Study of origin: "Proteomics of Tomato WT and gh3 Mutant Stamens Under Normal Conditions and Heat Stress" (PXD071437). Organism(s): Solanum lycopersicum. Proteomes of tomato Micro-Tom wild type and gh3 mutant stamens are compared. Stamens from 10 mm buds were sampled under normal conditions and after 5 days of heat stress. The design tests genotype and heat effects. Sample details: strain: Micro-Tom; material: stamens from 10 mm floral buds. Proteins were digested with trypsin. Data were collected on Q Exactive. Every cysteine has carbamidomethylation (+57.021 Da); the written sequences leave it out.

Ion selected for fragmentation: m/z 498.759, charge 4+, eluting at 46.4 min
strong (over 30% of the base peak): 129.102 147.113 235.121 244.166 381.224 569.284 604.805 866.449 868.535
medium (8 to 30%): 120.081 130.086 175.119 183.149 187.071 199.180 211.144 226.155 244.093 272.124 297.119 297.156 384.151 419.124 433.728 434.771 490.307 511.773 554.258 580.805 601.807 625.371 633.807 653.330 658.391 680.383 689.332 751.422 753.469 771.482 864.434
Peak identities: {"147.113": "y1 +K", "381.224": "y3 +PH", "680.383": "y6 +NGK", "751.422": "y7 +A", "866.449": "y8 +D", "433.728": "y8(2+)", "511.773": "y10(2+) +GV", "569.284": "y11(2+) +D", "604.805": "y12(2+) +A", "187.071": "b2 +EG", "129.102": "y1-H2O", "130.086": "y1-NH3", "297.119": "b3-H2O", "384.151": "b4-H2O", "554.258": "b6-H2O", "653.330": "b7-H2O", "244.093": "ADG internal", "272.124": "DGV internal"}
Top hit: EGQSIGVIADGVDANGKPHK (90%)
Modified residues: none | Formula: C84H138N26O30 | Calculated mass: 1991.0072 Da | Matched intensity: 52% | Backbone bonds with an ion: 9 of 19 | Protein match: Ferredoxin--NADP reductase, chloroplastic (LOC101261284, A0A3Q7F8X2) | Residues: 120-139 | Taxon: Solanum lycopersicum